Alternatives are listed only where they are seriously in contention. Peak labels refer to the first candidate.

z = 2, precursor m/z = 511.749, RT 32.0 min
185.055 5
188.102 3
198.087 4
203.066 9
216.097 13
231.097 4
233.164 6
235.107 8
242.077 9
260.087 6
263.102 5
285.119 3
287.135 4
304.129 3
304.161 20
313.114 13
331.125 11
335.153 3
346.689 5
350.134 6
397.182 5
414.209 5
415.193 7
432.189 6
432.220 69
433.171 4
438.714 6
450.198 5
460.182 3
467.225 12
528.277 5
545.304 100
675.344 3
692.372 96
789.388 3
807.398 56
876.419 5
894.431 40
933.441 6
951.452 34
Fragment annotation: y2 (304.161), y3 (432.220), y4 (545.304), y5 (692.372), y5(2+) (346.689), y6 (807.398), y7 (894.431), y8 (951.452), b3 (216.097), b4 (331.125), y2-NH3 (287.135), y3-H2O (414.209), y3-NH3 (415.193), y4-NH3 (528.277), y5-NH3 (675.344), y6-H2O (789.388), y7-H2O (876.419), y7-H2O(2+) (438.714), y8-H2O (933.441), y8-H2O(2+) (467.225), b3-H2O (198.087), b4-H2O (313.114), b5-H2O (460.182), a3 (188.102), int SD-H2O (185.055), int SD (203.066), int DF-CO (235.107), int GSD-H2O (242.077), int GSD (260.087), int DF (263.102), int SDF (350.134)
Candidates, best first:
1. AGSDFLQER [0.99]
Mods: none; Calculated monoisotopic mass: 1021.4829 Da; Share of listed intensity explained: 93%; Protein: Amine oxidase domain-containing protein (CT1357, Q8KCQ6); Residues the ladder does not order: E8-R9

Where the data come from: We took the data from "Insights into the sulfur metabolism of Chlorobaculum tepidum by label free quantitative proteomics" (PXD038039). The specimen is from Chlorobaculum tepidum TLS. Experimental condition: material: extracellular sulfur globules; time: 20 hours post incubation. The proteins had been digested by trypsin. Note that fragmentation was by HCD.